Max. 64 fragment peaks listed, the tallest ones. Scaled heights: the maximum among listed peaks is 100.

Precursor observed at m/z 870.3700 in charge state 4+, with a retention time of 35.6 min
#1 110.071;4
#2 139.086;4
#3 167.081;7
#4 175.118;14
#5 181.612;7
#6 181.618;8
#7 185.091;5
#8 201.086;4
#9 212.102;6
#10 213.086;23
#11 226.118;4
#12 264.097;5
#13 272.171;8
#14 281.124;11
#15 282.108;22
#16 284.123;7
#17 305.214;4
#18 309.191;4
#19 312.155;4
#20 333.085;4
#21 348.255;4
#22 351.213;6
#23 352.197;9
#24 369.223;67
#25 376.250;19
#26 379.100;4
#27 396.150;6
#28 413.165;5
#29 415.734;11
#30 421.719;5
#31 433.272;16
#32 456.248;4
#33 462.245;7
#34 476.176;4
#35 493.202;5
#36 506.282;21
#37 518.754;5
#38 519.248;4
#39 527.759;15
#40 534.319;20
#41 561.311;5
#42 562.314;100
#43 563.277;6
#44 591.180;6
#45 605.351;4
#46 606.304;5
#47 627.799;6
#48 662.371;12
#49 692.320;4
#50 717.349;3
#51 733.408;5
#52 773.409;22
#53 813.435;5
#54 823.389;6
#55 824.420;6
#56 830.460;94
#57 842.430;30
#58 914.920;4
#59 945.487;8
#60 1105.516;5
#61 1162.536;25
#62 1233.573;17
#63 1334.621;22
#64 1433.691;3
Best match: [TMTpro]-AGEPNS[Phospho]PDAEEANS[Phospho]PDVTAGC[Carbamidomethyl]DPAGVHPPR (99%)
Modifications: a TMTpro tag on the N-terminus, phosphorylation on S6, phosphorylation on S14 and carbamidomethylation on C21 | Elemental formula: C131[13C]7H215N39[15N]2O58P2S | Monoisotopic mass: 3477.4506 Da | Mass error: +0.1 ppm | Matched intensity: 81% | Source protein: RNA cytosine C(5)-methyltransferase NSUN2 (NSUN2, Q08J23) | Residues: 738-767 | Neutral mass: 3477.451 Da | Stretches of unproven order: P4-N5, S6-S14, P15-D16
Peaks accounted for:
y1+ +R: 175.118
y2+ +P: 272.171
y3+ +P: 369.223
y4+ +H: 506.282
y5+ +V: 605.351
y6+ +G: 662.371
y7+ +A: 733.408
y8+ +P: 830.460
y8++: 415.734
y9+ +D: 945.487
y10+ +C[Carbamidomethyl]: 1105.516
y11+ +G: 1162.536
y12+ +A: 1233.573
y13+ +T: 1334.621
y14+ +V: 1433.691
y14++: 717.349
y16++ +PD: 823.389
b1+ +[TMTpro]-A: 376.250
b2+ +G: 433.272
b3+ +E: 562.314
b5+ +PN: 773.409
y3-H2O+: 351.213
y3-NH3+: 352.197
y8-NH3+: 813.435
y18-H3PO4++: 914.920
b6-H3PO4+: 842.430
a1+: 348.255
a3+: 534.319
int. PD-CO: 185.091
int. AE: 201.086
int. PN: 212.102
int. PD: 213.086
int. PAG: 226.118
int. GEP: 284.123
int. PDV: 312.155
int. GC[Carbamidomethyl]D: 333.085
int. PNS[Phospho]: 379.100
int. PDAE: 413.165
int. PAGVH: 462.245
int. PNS[Phospho]PD: 591.180
imm H: 110.071
whole tag: 305.214

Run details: Sample source (organism): Homo sapiens. Conditions of this sample: strain: RPE1; material: cells; tmt mix: wild type and Cdh1 mutant, barasertib and untreated. Enzyme used for proteolysis: trypsin. Fragment spectra were generated by HCD and measured on Orbitrap Eclipse.